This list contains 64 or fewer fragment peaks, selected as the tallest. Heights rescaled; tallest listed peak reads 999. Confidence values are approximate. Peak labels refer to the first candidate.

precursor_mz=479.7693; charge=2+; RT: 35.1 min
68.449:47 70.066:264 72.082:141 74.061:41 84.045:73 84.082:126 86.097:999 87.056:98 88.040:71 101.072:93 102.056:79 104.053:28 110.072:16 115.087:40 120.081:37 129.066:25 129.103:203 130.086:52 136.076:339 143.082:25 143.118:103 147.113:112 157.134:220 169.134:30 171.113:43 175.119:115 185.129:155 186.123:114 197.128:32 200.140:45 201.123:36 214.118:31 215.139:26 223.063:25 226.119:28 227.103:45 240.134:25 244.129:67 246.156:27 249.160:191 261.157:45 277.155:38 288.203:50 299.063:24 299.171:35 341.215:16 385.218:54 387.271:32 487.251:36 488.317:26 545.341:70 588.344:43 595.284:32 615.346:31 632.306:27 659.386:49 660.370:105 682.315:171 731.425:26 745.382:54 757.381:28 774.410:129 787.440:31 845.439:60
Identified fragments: 175.12 -> y1, 288.20 -> y2, 387.27 -> y3, 488.32 -> y4, 545.34 -> y5, 660.37 -> y6, 774.41 -> y7, 845.44 -> y8, 185.13 -> b2, 299.17 -> b3, 757.38 -> y7-17, 157.13 -> a2, 72.08 -> imm. V, 74.06 -> imm. T, 86.10 -> imm. L/I, 87.06 -> imm. N
Ranked matches:
  LANN[Deamidated]GTVLR, high, 95%
Precursor mass error: -0.3 ppm; Matched intensity: 42%; Protein: 5'-nucleotidase domain-containing protein 1 (NT5DC1, Q5TFE4); Position in protein: 78-86; Taxon: Homo sapiens

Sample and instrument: This sample is of Homo sapiens origin. Sample conditions: material: erythroid cells differentiated from umbilical cord blood; fraction: SCX fraction 3; method: label-free, Q Exactive. Digestion enzyme: trypsin. Fragmented using HCD.